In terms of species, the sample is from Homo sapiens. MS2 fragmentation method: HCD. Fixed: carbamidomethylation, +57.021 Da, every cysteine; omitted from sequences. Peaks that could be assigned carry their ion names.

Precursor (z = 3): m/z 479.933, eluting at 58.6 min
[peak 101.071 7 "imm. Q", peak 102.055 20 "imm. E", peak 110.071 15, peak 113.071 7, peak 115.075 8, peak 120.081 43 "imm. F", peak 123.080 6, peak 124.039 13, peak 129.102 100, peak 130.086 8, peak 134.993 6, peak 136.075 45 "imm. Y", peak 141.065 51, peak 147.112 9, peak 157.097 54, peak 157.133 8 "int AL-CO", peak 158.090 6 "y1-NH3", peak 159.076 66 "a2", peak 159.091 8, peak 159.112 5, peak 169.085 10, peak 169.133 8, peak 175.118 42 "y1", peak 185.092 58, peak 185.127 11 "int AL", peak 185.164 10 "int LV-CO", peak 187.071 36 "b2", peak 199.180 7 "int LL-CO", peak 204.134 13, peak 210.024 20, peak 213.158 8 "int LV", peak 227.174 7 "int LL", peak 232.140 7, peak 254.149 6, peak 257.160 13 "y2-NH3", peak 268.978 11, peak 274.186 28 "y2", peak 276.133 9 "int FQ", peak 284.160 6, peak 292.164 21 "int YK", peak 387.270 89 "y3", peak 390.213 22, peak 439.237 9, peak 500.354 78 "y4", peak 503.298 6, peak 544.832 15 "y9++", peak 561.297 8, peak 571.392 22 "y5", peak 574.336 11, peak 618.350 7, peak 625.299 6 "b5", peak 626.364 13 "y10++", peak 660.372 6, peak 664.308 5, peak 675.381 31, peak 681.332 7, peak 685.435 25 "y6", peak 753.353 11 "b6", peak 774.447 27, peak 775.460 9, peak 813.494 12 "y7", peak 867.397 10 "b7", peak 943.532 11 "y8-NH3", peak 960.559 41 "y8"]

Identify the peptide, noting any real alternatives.
GEYKFQNALLVR
Estimated confidence: near certain, 99%

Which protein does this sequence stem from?
Albumin (ALB, P02768), residues 423 to 434.

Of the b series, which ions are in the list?
b2, b5, b6 and b7.